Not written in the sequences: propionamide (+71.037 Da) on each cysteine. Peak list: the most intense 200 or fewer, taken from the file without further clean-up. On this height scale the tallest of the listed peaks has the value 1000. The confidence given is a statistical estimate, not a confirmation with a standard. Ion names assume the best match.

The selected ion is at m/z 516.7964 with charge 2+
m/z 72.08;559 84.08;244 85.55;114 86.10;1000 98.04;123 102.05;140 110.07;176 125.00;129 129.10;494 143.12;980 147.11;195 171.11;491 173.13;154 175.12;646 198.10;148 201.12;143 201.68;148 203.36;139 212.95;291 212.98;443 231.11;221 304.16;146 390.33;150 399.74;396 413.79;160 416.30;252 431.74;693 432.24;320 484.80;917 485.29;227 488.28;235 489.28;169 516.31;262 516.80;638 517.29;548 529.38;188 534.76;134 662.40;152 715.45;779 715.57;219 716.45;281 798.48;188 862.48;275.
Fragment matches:
84.08 → imm. K-NH3
86.10 → imm. L/I
102.05 → imm. E
143.12 → a2
171.11 → b2
175.12 → y1
399.74 → y7-CH4SO++
416.30 → y3
431.74 → y7++
432.24 → y7++ iso1
484.80 → p-CH4SO++
485.29 → p-CH4SO++ iso1
488.28 → y8++
516.80 → p++
529.38 → y4
715.45 → y6
716.45 → y6 iso1
798.48 → y7-CH4SO
862.48 → y7
Possible sequences:
- GLM[+15.9949]GEIIKR [99%]
Mass error: -1.5 ppm
Share of listed intensity explained: 62%
Bond coverage: 6 of 8
Observed mass: 1031.578 Da

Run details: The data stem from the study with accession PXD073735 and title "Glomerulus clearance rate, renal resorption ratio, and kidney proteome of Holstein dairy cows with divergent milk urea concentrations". The sample was obtained from Bos taurus. The sample: strain: German Holstein; material: kidney cortex and medulla; medium: total mixed ration, 15% crude protein. Digested with trypsin. Run on Q Exactive HF.